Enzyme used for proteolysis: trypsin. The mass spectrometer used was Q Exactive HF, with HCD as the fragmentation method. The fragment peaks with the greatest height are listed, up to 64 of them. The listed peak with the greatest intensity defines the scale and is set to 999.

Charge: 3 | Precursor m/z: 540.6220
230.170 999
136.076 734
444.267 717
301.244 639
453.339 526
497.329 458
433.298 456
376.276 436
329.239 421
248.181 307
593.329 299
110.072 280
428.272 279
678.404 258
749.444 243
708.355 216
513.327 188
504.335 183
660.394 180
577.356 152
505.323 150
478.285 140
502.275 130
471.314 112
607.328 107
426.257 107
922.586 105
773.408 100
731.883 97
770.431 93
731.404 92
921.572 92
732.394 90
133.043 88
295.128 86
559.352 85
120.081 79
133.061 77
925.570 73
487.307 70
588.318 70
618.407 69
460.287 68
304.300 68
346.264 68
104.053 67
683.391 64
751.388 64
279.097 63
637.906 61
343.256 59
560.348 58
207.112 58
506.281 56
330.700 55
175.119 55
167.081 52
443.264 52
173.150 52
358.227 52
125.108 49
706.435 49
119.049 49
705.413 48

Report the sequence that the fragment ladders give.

The precursor sits at m/z 540.6220 with charge 3+, so the neutral mass is 1618.844 Da.

y series (read from the C-terminus; start 19.018, water plus a proton):
y1 376.276: +357.258 = K(+229.16)
y2 433.298: +57.022 = G
y3 593.329: +160.031 = C(+57.02)
y4 708.355: +115.026 = D
Delta mass, final y ion to intact peptide (MH+): 911.50 = a stretch of undetermined residues

b-ion ladder, read starting at the N-terminus, from a single proton (1.007):
b2 478.285: +477.278 = possibly F + T, after taking off the terminal +229.16 (order not shown)
b3 577.356: +99.071 = V
b4 678.404: +101.048 = T
b5 749.444: +71.040 = A

From b 749.444, y 708.355 and the neutral mass: 163.06 = Y

So far the sequence reads {477.278}VTAYDC[Carbamidomethyl]GK[TMT6plex], with masses in place of the unread parts.

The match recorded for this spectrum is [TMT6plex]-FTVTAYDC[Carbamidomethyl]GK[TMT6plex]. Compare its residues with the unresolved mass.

Gap 477.278 -> [TMT6plex]-FT (477.279)
Peptide mass: 1618.843 Da (calculated).

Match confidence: 0.99
Fragment ions:
- 376.276: y1
- 433.298: y2
- 593.329: y3
- 708.355: y4
- 478.285: b2
- 577.356: b3
- 678.404: b4
- 749.444: b5
- 660.394: b4-H2O
- 120.081: immonium F
- 133.043: immonium C(cam)
- 136.076: immonium Y
- 230.170: cleaved tag